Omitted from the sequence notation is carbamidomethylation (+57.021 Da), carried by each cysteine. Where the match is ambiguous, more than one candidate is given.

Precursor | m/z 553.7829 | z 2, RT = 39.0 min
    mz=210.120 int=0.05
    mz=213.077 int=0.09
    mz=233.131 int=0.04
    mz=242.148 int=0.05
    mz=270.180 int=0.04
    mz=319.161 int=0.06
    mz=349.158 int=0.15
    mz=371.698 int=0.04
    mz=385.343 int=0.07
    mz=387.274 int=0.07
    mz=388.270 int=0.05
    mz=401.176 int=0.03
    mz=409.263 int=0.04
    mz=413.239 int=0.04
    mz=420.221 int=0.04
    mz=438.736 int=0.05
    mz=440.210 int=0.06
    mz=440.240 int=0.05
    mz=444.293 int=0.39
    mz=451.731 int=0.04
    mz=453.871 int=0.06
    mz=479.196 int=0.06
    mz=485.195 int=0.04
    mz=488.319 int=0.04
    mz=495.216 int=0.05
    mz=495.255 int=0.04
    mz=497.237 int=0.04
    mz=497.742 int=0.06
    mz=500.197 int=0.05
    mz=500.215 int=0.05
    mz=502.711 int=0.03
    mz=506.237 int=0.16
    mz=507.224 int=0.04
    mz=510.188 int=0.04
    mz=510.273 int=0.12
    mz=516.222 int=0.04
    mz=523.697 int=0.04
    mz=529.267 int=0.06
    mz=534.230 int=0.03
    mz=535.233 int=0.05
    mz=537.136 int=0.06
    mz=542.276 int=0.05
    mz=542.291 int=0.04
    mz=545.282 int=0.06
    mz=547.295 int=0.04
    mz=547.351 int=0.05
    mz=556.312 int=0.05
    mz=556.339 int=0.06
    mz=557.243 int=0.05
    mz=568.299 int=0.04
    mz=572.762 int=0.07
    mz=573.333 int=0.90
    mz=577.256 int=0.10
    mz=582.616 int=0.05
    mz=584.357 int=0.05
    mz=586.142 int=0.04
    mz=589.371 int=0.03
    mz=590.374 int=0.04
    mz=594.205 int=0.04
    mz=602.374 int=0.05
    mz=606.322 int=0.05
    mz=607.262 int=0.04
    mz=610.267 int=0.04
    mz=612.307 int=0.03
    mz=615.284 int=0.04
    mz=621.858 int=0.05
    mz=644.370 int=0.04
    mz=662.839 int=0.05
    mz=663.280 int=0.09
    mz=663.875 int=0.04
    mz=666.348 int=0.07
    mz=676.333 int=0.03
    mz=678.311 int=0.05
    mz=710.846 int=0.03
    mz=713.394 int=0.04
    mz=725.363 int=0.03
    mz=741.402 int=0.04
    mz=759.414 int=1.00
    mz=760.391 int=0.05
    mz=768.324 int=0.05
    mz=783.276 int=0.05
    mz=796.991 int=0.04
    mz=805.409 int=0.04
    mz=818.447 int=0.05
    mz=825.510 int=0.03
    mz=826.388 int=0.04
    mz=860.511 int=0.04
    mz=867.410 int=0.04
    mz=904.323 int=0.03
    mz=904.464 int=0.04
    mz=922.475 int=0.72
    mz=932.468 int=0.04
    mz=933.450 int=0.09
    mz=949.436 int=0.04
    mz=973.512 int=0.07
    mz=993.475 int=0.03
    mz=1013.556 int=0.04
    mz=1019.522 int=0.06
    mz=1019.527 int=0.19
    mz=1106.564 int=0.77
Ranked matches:
1. SPYWEGVLR (99%)
Calculated monoisotopic mass: 1105.5556 Da
Backbone bonds with an ion: 7 of 8
Source protein: Glutamate synthase [NADPH] large chain (gltB, A0A0H3CDU5)
Residues: 1445-1453
Observed mass: 1105.551 Da
Cleavage: one end was not made by the enzyme
Stretches of unproven order: V7-L8
Explained peaks:
internal GVL: 270.180
y6-NH3++: 371.698
y3: 387.274
y4: 444.293
internal YWE: 479.196
a4: 506.237
y8++: 510.273
b4-H2O: 516.222
b4: 534.230
precursor-NH3++: 545.282
y5-NH3: 556.312
y5: 573.333
b5: 663.280
y6-H2O: 741.402
y6: 759.414
y7-H2O: 904.464
y7: 922.475
b8: 932.468
y8: 1019.527
precursor: 1106.564

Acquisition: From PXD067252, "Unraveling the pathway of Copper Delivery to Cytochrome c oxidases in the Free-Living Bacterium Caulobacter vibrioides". The sample was prepared from Caulobacter vibrioides NA1000. Conditions of this sample: strain: NA1000; material: whole cells. Digest: trypsin. The peptides were measured on timsTOF Pro.